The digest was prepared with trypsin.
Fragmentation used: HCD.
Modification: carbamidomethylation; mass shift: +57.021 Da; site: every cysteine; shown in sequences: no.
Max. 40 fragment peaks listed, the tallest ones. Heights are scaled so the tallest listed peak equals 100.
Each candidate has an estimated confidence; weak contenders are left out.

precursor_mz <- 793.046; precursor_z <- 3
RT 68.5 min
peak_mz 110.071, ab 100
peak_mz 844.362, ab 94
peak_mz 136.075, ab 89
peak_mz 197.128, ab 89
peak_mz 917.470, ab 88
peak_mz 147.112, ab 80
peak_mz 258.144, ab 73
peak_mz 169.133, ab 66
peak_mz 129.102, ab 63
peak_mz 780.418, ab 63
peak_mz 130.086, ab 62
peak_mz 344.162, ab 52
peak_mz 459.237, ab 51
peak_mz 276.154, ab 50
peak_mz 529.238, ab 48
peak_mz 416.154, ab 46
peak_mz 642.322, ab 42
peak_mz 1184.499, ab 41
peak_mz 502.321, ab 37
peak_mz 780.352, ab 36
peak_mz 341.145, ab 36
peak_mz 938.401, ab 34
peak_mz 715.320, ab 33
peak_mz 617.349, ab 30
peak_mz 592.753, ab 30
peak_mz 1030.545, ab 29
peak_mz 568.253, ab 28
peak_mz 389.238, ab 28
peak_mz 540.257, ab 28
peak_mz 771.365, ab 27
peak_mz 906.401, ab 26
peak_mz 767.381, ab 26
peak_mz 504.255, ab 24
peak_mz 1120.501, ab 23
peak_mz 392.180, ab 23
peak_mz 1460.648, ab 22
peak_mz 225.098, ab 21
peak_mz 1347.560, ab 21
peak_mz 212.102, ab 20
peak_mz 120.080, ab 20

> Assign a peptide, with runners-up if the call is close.
[Acetyl]-VAMSHFEPNEYIHYDLLEK
Match probability: 99%
Not ruled out: n/a

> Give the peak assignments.
147.112: y1, 276.154: y2, 389.238: y3, 502.321: y4, 617.349: y5, 780.418: y6, 917.470: y7, 459.237: y7++, 1030.545: y8, 767.381: y12++, 344.162: b3, 568.253: b5, 715.320: b6, 844.362: b7, 1184.499: b10, 592.753: b10++, 1347.560: b11, 1460.648: b12, 938.401: b15++, 129.102: y1-H2O, 130.086: y1-NH3, 258.144: y2-H2O, 540.257: a5, 212.102: int PN, 225.098: int SH, 341.145: int EPN, 392.180: int YDL, 416.154: int HYD, 529.238: int IHYD, 110.071: H immonium, 120.080: F immonium, 136.075: Y immonium

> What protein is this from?
Aconitate hydratase, mitochondrial (ACO2, Q99798), residues 32 to 50.